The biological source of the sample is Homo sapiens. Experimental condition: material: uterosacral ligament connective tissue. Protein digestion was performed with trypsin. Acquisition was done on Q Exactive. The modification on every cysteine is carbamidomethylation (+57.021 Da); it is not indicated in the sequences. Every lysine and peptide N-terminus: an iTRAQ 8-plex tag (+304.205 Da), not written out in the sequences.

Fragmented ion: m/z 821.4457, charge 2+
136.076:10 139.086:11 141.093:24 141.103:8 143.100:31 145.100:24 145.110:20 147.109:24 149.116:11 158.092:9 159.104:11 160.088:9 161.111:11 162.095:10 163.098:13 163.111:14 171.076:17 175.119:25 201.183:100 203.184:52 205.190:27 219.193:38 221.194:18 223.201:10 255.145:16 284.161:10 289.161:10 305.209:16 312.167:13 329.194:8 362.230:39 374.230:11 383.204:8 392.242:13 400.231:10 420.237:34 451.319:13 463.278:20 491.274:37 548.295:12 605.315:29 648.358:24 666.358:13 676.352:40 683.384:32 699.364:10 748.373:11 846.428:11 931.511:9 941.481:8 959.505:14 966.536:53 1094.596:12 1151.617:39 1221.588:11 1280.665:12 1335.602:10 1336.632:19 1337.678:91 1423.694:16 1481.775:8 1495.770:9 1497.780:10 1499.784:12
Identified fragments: y1 at 175.12, y3 at 329.19, y4 at 400.23, y7 at 683.38, y10 at 966.54, y12 at 1094.60, y13 at 1151.62, y14 at 1280.67, b1 at 362.23, b2 at 491.27, b3 at 548.30, b4 at 605.32, b5 at 676.35, b7 at 846.43, b8 at 959.51, y1-NH3 at 158.09, y2-NH3 at 255.15, y3-NH3 at 312.17, y4-NH3 at 383.20, y7-NH3 at 666.36, a2 at 463.28, a5 at 648.36, a8 at 931.51, internal-P(ox)GL at 284.16
Top hit: GEGGAP(ox)GLP(ox)GIAGPR
Assignment confidence: 75%
Alternatives: another sequence or form [25%]
Neutral mass: 1640.877 Da